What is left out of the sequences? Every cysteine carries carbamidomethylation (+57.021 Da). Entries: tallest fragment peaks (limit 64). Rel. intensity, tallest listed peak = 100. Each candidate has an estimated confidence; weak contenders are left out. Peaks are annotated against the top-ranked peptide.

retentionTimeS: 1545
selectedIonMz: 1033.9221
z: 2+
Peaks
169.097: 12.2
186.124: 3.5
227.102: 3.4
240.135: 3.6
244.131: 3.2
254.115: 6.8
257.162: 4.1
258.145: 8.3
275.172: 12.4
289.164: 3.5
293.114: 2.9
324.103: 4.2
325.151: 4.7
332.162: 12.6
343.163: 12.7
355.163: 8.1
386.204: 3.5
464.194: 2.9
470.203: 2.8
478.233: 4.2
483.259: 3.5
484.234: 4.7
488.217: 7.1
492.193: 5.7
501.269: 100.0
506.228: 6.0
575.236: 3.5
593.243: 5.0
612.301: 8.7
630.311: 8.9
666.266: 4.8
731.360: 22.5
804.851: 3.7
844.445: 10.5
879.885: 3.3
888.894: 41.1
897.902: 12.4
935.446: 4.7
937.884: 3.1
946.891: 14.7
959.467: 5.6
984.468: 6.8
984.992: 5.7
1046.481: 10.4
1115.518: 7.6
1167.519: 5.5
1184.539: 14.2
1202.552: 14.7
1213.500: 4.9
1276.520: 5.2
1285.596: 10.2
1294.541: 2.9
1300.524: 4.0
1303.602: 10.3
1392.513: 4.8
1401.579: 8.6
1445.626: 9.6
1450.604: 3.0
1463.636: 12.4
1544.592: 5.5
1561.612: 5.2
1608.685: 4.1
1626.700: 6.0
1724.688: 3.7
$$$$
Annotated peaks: {"275.172": "y2", "501.269": "y4", "630.311": "y5", "731.360": "y6", "844.445": "y7", "959.467": "y8", "1213.500": "y10", "1300.524": "y11", "1401.579": "y12", "1561.612": "y13", "1724.688": "y14", "946.891": "y16^2+", "343.163": "b4", "506.228": "b5", "666.266": "b6", "257.162": "y2-18", "258.145": "y2-17", "386.204": "y3-18", "483.259": "y4-18", "484.234": "y4-17", "612.301": "y5-18", "1115.518": "y10-98", "1202.552": "y11-98", "1303.602": "y12-98", "1463.636": "y13-98", "1544.592": "y13-17", "1626.700": "y14-98", "897.902": "y16-98^2+", "937.884": "y16-18^2+", "254.115": "b3-18", "325.151": "b4-18", "488.217": "b5-18", "244.131": "a3", "478.233": "a5", "169.097": "int. PA", "227.102": "int. EP", "324.103": "int. YC", "332.162": "int. PAY", "355.163": "int. PEQ", "492.193": "int. PAYC", "593.243": "int. PAYCT"}
ID: SSPAYCTSS[+79.9663]SDITEPEQK (confidence 50%); else SSPAYCTSSS[+79.9663]DITEPEQK (confidence 45%)
Same sequence; the site is what is uncertain.
Measured neutral mass: 2065.830 Da

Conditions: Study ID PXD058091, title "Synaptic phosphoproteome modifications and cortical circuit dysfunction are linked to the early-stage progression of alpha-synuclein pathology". Source species: Mus musculus. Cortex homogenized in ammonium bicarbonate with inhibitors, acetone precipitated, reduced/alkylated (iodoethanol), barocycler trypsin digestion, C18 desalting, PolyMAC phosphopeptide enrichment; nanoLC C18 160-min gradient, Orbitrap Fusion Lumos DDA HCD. Recorded for this sample: strain: C57; material: sensorimotor cortex homogenate; treatment: alpha-synuclein preformed fibrils; time: 3 months post-injection; extract: phosphopeptide enrichment (PolyMAC). Proteolysis: trypsin. Fragmentation by HCD; spectra measured on Orbitrap Fusion Lumos.